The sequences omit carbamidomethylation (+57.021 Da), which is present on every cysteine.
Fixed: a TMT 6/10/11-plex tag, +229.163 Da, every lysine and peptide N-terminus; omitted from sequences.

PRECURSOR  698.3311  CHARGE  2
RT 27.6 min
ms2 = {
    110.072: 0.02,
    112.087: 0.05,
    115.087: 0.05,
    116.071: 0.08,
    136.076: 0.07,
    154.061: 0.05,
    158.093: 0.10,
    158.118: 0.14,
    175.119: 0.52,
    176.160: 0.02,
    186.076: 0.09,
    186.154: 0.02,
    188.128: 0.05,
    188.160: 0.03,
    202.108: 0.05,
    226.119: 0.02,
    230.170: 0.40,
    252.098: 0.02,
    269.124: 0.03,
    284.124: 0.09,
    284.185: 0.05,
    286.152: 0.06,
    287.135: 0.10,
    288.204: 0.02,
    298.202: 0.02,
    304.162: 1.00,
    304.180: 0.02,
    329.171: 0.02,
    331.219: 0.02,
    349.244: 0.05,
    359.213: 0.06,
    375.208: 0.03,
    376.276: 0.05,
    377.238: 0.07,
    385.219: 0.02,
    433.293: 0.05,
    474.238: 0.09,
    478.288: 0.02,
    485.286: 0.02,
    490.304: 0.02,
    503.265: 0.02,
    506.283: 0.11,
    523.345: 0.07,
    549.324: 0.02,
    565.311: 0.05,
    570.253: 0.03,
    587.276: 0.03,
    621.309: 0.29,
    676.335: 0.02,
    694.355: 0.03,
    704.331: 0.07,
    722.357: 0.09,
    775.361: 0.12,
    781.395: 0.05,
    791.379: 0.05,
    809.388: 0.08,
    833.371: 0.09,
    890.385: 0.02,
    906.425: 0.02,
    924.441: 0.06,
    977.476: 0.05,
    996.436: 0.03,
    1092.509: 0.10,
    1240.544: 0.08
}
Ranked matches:
1. FEDTSPADER, very high
Precursor error: -2.9 ppm | Intensity explained: 67% | Cleavages seen: 8 of 9 | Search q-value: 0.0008 | Protein: Heat shock protein 75 kDa, mitochondrial (Trap1, Q9CQN1)
Matched peaks:
175.119 → y1 +R
304.162 → y2 +E
587.276 → y5 +PAD
775.361 → y7 +TS
890.385 → y8 +D
377.238 → b1 +F
506.283 → b2 +E
621.309 → b3 +D
722.357 → b4 +T
809.388 → b5 +S
977.476 → b7 +PA
1092.509 → b8 +D
158.093 → y1-17
286.152 → y2-18
287.135 → y2-17
570.253 → y5-17
791.379 → b5-18
349.244 → a1
478.288 → a2
781.395 → a5
284.124 → int PAD
112.087 → imm(R-17)
230.170 → cleaved tag

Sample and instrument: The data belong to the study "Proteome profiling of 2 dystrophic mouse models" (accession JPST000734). The sample was obtained from Mus musculus. Sample conditions: strain: C57BL/6 background; material: tibialis anterior muscle; health: mixed: healthy and Duchenne muscular dystrophy models; time: 80 weeks of age; multiplexed genotypes: wild type, mdx, mdx52 (3 mice each); fraction: IEF fraction 10. The protease here was trypsin. The peptide ions were fragmented by HCD; the mass spectrometer was Q Exactive.